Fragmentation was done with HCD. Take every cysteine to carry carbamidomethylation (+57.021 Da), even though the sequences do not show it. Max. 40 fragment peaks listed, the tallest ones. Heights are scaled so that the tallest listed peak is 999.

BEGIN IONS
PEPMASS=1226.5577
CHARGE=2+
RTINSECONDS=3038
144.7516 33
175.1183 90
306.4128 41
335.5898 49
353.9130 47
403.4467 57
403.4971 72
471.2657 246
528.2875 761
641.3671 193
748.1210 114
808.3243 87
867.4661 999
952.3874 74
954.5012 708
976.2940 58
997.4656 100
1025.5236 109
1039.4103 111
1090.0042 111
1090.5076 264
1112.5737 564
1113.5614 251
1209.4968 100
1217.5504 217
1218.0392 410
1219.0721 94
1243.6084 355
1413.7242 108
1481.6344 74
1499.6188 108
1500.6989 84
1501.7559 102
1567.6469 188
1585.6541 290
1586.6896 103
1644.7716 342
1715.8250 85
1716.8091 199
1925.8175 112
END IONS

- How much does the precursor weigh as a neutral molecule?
  Using (m/z − 1.00728) × 2, the mass is 2451.101 Da.

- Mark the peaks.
  175.1183 is y1, 471.2657 is y4, 528.2875 is y5, 641.3671 is y6, 867.4661 is y8, 954.5012 is y9, 1025.5236 is y10, 1112.5737 is y11, 1243.6084 is y12, 1413.7242 is y14, 1644.7716 is y17, 1715.8250 is y18, 1090.0042 is y22²⁺, 808.3243 is b7, 952.3874 is b9, 1039.4103 is b10, 1209.4968 is b12, 1585.6541 is b16, 1567.6469 is b16-H2O, 1217.5504 is prec-H2O²⁺, 1218.0392 is prec-NH3²⁺, 1090.5076 is y22²⁺ M+1

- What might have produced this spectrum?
  SWGENYAGSSGLMSASPELGPAQR (prob. 0.99)

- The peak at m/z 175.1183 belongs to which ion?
  The signal at m/z 175.1183 is annotated y1: the last residue (R), charge 1+.

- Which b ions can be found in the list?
  b7, b9, b10, b12 and b16.

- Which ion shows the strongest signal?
  Assignment for m/z 867.4661: y8, i.e. the last 8 residues (PELGPAQR), charge 1+.